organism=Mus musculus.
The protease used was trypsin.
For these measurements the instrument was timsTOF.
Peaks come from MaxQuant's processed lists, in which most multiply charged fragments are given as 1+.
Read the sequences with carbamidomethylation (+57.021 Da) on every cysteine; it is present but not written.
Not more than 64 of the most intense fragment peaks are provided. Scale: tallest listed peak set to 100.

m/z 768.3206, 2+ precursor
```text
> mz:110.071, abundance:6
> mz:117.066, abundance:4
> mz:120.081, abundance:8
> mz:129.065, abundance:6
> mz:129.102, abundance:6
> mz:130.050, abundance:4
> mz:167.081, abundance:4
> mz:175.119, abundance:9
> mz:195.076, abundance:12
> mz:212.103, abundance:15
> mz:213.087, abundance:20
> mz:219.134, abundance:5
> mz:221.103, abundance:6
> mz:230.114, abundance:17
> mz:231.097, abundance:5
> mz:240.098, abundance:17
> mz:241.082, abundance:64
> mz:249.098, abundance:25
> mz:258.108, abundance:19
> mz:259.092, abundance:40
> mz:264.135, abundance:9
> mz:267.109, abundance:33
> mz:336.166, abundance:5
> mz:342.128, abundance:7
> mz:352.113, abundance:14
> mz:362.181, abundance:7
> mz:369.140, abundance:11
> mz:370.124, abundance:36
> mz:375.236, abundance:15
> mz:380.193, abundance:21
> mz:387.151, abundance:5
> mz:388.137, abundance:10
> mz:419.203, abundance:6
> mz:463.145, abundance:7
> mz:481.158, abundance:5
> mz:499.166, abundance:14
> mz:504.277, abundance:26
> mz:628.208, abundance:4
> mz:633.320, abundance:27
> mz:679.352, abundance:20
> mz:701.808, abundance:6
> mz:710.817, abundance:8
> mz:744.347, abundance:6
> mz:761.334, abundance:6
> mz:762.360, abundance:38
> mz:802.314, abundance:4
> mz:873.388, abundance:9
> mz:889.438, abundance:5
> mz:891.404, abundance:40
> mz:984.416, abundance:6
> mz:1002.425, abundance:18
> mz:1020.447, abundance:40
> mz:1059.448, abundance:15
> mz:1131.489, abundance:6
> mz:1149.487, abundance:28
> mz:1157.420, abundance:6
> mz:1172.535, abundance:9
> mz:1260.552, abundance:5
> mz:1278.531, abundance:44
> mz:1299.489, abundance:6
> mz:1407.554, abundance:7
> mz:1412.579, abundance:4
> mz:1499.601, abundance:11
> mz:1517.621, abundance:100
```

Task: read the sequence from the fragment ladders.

Charge 2+ and m/z 768.3206 put the neutral mass of the precursor at 1534.627 Da.

y series | from C-terminus | start H2O + H+ (19.018):
y2 219.134: +200.116 = a gap (could be L/I + S, or T + V, in either order)
y3 375.236: +156.102 = R
y4 504.277: +129.041 = E
y5 633.320: +129.043 = E
y6 762.360: +129.040 = E
y7 891.404: +129.044 = E
y8 1020.447: +129.043 = E
y9 1149.487: +129.040 = E
y10 1278.531: +129.044 = E
MH+ - last y ion: 257.10 = a gap (could be A + W, or C(+57.02) + P, or E + Q, in either order)

b ladder as read from the N-terminus, with a proton (1.007) as the base:
b2 258.108: +257.101 = a gap (could be A + W, or C(+57.02) + P, or E + Q, in either order)
b3 387.151: +129.043 = E

From these steps alone: {257.101}EEEEEEER{200.116}.

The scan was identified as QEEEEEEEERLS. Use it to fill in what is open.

Gap 257.101 -> QE (257.101)
Gap 200.116 -> LS (200.116)
Peptide mass: 1534.627 Da (calculated).

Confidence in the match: 0.99
Peak assignments:
- y2, 219.13
- a2, 230.11
- internal EE-CO, 231.10
- b2-H2O, 240.10
- b2-NH3, 241.08
- b2, 258.11
- internal EE, 259.09
- b3-H2O, 369.14
- b3-NH3, 370.12
- y3, 375.24
- b3, 387.15
- internal EEE, 388.14
- b4-NH3, 499.17
- y4, 504.28
- b5-NH3, 628.21
- y5, 633.32
- y6-H2O, 744.35
- y6, 762.36
- y7-H2O, 873.39
- y7, 891.40
- y8, 1020.45
- y9-H2O, 1131.49
- y9, 1149.49
- y10, 1278.53
- b10-H2O, 1299.49
- b11-H2O, 1412.58